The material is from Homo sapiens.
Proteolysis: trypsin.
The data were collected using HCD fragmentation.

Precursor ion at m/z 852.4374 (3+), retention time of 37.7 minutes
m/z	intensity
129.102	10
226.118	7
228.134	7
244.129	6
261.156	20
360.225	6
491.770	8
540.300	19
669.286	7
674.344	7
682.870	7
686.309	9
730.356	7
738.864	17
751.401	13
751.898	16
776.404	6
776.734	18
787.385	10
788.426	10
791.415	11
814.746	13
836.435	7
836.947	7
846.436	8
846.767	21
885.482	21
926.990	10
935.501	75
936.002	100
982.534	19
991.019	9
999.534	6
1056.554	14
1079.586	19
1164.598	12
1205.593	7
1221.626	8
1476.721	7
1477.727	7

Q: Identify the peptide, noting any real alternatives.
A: INSQ[Deamidated]NQPTGIHREPPPPPFSVNK [probable]

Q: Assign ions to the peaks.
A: y(1)-H2O 129.102, internal QP 226.118, b(2) 228.134, y(2)-NH3 244.129, y(2) 261.156, y(3) 360.225, y(9)^2+ 491.770, y(10)^2+ 540.300, b(6)-NH3 669.286, b(12)^2+ 674.344, y(12)^2+ 682.870, b(6) 686.309, b(13)-NH3^2+ 730.356, b(13)^2+ 738.864, y(13)^2+ 751.401, y(13)^2+ iso1 751.898, y(21)^3+ 776.734, b(14)^2+ 787.385, y(7) 788.426, y(22)^3+ 814.746, prec-H2O^3+ 846.436, prec-NH3^3+ 846.767, y(8) 885.482, y(17)-NH3^2+ 926.990, y(17)^2+ 935.501, y(17)^2+ iso1 936.002, y(9) 982.534, y(18)-NH3^2+ 991.019, y(18)^2+ 999.534, y(19)^2+ 1056.554, y(10) 1079.586, y(21)^2+ 1164.598, y(22)^2+ 1221.626, b(13) 1476.721, b(13) iso1 1477.727